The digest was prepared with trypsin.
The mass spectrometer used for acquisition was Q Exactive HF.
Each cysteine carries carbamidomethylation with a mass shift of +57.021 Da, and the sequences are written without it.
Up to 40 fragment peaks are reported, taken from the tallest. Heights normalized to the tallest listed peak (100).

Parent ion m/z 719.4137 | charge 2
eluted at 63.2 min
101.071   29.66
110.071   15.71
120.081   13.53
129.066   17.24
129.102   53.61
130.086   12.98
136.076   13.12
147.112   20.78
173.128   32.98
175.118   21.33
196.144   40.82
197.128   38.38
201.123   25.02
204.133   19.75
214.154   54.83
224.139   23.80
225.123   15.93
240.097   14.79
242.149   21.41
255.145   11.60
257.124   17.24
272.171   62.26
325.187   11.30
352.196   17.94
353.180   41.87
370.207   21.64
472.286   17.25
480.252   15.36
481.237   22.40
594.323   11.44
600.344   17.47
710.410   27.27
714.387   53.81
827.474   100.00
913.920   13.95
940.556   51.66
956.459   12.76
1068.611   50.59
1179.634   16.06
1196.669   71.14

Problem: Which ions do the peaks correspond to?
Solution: {"175.12": "y1", "272.17": "y2", "472.29": "y4", "600.34": "y5", "714.39": "y6", "827.47": "y7", "940.56": "y8", "1068.61": "y9", "1196.67": "y10", "242.15": "b2", "370.21": "b3", "255.15": "y2-NH3", "1179.63": "y10-NH3", "224.14": "b2-H2O", "225.12": "b2-NH3", "352.20": "b3-H2O", "353.18": "b3-NH3", "480.25": "b4-H2O", "481.24": "b4-NH3", "594.32": "b5-NH3", "101.07": "a1", "214.15": "a2", "710.41": "parent-H2O++", "173.13": "internal-SI-CO", "201.12": "internal-SI", "257.12": "internal-QQ"}

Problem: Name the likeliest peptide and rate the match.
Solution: QIQQILNQSIPR [99%]

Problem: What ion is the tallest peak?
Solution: At m/z 827.474 the ion is y7, which denotes the last 7 residues (LNQSIPR), charge 1+.

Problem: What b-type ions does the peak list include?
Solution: b2 and b3.

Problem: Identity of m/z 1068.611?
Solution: Ion: y9. m/z: 1068.611. Corresponds to the last 9 residues (QILNQSIPR), charge 1+.